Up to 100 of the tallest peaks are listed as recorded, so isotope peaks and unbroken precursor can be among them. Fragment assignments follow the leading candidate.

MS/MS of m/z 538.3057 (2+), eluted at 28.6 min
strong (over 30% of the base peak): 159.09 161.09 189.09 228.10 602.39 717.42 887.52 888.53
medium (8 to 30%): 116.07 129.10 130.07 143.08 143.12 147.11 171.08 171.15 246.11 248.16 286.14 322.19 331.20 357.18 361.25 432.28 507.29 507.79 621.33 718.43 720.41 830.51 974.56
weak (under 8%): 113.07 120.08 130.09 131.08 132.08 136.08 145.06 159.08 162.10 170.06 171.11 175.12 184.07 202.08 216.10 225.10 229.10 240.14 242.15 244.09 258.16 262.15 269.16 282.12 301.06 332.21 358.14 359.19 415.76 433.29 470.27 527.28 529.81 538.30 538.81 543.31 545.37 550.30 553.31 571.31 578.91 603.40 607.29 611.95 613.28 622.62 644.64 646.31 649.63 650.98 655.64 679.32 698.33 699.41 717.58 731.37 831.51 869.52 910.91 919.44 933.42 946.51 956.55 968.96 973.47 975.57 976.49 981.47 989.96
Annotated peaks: y7 (717.42), y9 (887.52), a2 (161.09), b2 (189.09), b3-H2O (228.10), y6 (602.39), y9 M+1 (888.53), b3 (246.11), internal GI-CO (143.12), y7 M+1 (718.43), y2 (248.16), y10 (974.56), y4 (432.28), a4 (331.20), b2-H2O (171.08), y8 (830.51), y3 (361.25), internal DGIA (357.18), y1 (147.11), internal GID (286.14), y1-H2O (129.10), internal SG (145.06), y10 M+1 (975.57), internal GI (171.11), y6 M+1 (603.40), y7-H2O (699.41), y10-H2O (956.55), y5 (545.37), internal GIA (242.15), y9-H2O (869.52), b4 (359.19), a4 M+1 (332.21), y1-NH3 (130.09), b3-H2O M+1 (229.10), y8^2+ (415.76), a2 M+1 (162.10)
Best candidate: TSGIDGIALTK
Match confidence: very high, 99%
Also possible: n/a
Modified residues: none
Monoisotopic mass: 1074.5921 Da
Explained intensity: 66%
Bonds covered: 10 of 10
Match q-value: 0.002
From protein: Adenylosuccinate synthetase (purA, A0A1I3XC81)
Taxon: Methylocapsa palsarum
Precursor neutral mass: 1074.597 Da
Residues the ladder does not order: none

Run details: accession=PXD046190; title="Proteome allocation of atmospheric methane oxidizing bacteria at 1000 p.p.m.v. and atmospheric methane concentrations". Species in the dataset: Methylocystis rosea SV97 and Methylocapsa palsarum. Conditions of this sample: strain: MG08; material: cells from filter culture. Protein cleavage by trypsin. Data were collected with HCD fragmentation on Orbitrap Exploris 480.